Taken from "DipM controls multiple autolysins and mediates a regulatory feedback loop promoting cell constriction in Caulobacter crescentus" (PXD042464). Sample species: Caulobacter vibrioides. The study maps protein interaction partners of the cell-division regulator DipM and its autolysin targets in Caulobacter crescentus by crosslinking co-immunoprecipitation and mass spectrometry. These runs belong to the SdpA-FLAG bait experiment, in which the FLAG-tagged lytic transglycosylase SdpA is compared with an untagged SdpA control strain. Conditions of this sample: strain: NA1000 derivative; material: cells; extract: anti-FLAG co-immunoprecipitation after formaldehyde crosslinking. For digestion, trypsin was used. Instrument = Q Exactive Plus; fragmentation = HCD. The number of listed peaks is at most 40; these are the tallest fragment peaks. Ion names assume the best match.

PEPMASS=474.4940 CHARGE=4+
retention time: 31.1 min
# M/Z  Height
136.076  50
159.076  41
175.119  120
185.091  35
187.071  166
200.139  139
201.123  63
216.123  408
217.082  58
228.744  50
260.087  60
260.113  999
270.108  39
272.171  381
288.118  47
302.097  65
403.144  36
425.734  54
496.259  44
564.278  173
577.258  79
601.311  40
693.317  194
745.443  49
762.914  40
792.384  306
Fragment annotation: 136.076 imm Y; 175.119 y1; 272.171 y2; 496.259 y8^2; 564.278 y4; 601.311 y10-H2O^2; 693.317 y5; 792.384 y6
Peptide: VKADFDEVAKVEYEPR (90%)
Modified residues: none; Formula: C85H131N21O28; Precursor error: -0.2 ppm; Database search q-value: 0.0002